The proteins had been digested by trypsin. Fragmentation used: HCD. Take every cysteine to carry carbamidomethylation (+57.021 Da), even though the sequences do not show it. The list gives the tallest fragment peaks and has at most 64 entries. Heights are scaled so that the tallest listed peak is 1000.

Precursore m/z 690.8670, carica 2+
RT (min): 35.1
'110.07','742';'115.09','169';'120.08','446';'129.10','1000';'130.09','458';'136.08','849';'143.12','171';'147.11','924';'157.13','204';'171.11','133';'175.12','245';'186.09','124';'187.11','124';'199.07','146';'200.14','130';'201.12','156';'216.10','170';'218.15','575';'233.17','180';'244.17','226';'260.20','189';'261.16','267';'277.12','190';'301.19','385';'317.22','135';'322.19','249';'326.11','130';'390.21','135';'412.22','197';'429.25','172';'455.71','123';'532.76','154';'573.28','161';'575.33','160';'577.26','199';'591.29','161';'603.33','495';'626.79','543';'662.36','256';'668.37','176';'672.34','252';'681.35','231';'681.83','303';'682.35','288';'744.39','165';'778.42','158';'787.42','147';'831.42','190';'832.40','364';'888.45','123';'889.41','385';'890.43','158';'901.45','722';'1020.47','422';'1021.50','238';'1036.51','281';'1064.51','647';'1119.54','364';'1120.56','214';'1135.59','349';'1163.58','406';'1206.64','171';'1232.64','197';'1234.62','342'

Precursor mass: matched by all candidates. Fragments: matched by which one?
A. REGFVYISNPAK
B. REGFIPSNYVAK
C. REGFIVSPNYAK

Candidate B: REGFIPSNYVAK.

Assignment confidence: very strong
Ions assigned:
120.08: immonium F
129.10: y1-H2O
130.09: y1-NH3
136.08: immonium Y
147.11: y1
200.14: y2-H2O
201.12: y2-NH3
218.15: y2
317.22: y3
532.76: b9 2+
575.33: a5
603.33: b5
681.35: y6
682.35: p-NH3 2+
778.42: y7
787.42: b7
901.45: b8
1064.51: b9
1135.59: a10
1163.58: b10
1234.62: b11